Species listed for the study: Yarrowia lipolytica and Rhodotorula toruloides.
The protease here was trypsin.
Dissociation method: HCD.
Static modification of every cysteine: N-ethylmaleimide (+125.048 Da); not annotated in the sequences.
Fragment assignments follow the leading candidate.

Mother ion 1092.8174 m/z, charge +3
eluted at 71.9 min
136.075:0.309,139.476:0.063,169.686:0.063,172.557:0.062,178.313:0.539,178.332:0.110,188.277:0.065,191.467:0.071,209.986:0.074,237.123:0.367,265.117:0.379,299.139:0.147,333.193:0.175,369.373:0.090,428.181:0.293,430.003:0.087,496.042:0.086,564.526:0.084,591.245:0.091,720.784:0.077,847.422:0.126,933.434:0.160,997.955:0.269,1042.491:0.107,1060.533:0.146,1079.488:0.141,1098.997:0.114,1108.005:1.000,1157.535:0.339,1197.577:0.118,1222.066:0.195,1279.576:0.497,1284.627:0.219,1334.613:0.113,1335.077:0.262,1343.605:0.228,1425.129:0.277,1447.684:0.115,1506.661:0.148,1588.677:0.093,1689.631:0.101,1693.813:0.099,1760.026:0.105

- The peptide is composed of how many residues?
  A total of 27 residues.

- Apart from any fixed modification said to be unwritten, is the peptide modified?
  No, nothing to report.

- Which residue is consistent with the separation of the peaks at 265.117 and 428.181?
  A difference of 163.064 is observed; it matches tyrosine (Y), residue mass 163.063.

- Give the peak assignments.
  333.193: y2; 1060.533: y9; 1284.627: y11; 1447.684: y12; 1693.813: y14; 847.422: y14^2; 933.434: y16^2; 997.955: y17^2; 1079.488: y18^2; 1108.005: y19^2; 1157.535: y20^2; 1222.066: y21^2; 1279.576: y22^2; 1343.605: y23^2; 1425.129: y24^2; 1506.661: y25^2; 265.117: b2; 428.181: b3; 591.245: b4; 1098.997: y19-H2O^2; 1334.613: y23-H2O^2; 1335.077: y23-NH3^2; 237.123: a2; 136.075: immonium Y

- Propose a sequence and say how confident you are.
    TYYYQDEVGYEGDFVYSHAEGTQIQWK (confidence 0.99)

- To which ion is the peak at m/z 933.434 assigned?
  The peak at m/z 933.434 is the ion y16^2, which here means the last 16 residues (GDFVYSHAEGTQIQWK), charge 2+.